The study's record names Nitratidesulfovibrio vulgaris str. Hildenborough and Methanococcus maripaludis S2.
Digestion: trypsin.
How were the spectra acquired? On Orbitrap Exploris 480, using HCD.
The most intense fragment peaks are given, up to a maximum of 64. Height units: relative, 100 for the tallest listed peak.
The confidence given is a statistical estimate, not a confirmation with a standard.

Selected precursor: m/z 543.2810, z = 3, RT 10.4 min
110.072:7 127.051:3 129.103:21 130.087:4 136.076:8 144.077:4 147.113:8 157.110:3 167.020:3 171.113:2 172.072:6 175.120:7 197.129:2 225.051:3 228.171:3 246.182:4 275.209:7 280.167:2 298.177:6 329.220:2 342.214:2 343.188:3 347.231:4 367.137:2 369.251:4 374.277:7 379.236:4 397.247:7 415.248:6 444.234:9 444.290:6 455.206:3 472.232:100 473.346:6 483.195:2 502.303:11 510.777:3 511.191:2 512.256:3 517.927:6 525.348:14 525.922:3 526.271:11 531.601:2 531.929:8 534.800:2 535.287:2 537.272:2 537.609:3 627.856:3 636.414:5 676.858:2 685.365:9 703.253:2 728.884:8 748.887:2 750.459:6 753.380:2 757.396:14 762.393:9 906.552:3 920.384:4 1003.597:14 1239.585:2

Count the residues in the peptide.
15 residues long.

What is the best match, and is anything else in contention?
- NGSDNHPGVNYVVKK (0.99)

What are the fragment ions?
y(1) (147.113), y(2) (275.209), y(3) (374.277), y(4) (473.346), y(5) (636.414), y(6) (750.459), y(8) (906.552), y(9) (1003.597), y(9)(2+) (502.303), y(11)(2+) (627.856), y(12)(2+) (685.365), y(13)(2+) (728.884), y(14)(2+) (757.396), b(2) (172.072), y(1)-H2O (129.103), y(1)-NH3 (130.087), y(12)-NH3(2+) (676.858), y(14)-NH3(2+) (748.887), a(2) (144.077), p-H2O(3+) (537.272), p-NH3(3+) (537.609), int. DNH (367.137), immonium H (110.072), immonium Y (136.076)

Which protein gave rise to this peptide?
DNA-directed RNA polymerase subunit Rpo1N (rpoA1, Q6LXI8, Methanococcus maripaludis), residues 370 to 384.

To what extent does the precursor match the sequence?
Expected m/z 543.2777; deviation +6.0 ppm.

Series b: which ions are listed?
b2.

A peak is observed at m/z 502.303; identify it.
m/z 502.303, ion y(9)(2+), the last 9 residues (PGVNYVVKK), charge 2+.